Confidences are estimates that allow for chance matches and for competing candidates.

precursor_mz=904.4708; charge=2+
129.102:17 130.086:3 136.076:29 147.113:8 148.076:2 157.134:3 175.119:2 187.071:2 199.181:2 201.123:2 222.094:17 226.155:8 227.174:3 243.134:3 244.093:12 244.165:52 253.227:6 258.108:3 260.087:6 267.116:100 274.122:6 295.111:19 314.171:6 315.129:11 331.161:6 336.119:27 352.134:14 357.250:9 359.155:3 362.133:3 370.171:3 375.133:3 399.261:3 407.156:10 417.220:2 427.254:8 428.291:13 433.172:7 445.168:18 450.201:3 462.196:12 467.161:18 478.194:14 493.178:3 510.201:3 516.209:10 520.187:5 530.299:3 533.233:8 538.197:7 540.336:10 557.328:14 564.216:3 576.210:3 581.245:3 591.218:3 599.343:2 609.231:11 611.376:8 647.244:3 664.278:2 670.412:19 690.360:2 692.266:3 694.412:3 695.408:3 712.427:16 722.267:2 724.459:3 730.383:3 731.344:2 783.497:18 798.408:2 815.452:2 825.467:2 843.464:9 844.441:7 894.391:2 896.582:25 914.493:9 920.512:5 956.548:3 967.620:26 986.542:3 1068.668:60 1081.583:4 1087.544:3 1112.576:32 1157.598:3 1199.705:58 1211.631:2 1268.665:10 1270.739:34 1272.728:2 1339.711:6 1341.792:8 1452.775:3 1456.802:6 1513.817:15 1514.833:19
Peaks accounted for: 267.116 (a2), 1068.668 (y10), 1199.705 (y11), 244.165 (y2), 1270.739 (y12), 136.076 (imm Y), 336.119 (int. YGD), 967.620 (y9), 896.582 (y8), 295.111 (b2), 670.412 (y6), 467.161 (b4), 783.497 (y7), 129.102 (y1-H2O), 1513.817 (y15), 352.134 (b3), 557.328 (y5), 428.291 (y4), 244.093 (int. GDA), 315.129 (int. GDAA), 609.231 (b6), 407.156 (int. YGDA), 357.250 (y3), 1341.792 (y13), 147.113 (y1), 226.155 (y2-H2O), 427.254 (int. ILEA), 538.197 (b5), 314.171 (int. LEA), 1456.802 (y14), 274.122 (int. AAM), 520.187 (b5-H2O), 258.108 (int. DAA), 510.201 (a5), 399.261 (int. TALI), 227.174 (int. LI), 130.086 (y1-NH3), 243.134 (int. LE), 591.218 (b6-H2O), 199.181 (int. LI-CO), 722.267 (b7-H2O), 187.071 (int. DA)
ID: MYGDAAMTALILEALPK (confident, 99%)
Chemical formula: C81H134N18O24S2; Calculated monoisotopic mass: 1806.9260 Da; Explained intensity: 68%; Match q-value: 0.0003; Organism: Nematostella vectensis

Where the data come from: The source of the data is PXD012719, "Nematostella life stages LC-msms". Organism of origin: Nematostella vectensis. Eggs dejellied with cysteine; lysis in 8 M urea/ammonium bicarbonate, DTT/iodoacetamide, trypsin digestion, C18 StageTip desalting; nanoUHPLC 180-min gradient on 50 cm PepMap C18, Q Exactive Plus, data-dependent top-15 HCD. enzyme=trypsin. Processing: isotope clusters collapsed and converted to charge 1; other peaks left as measured.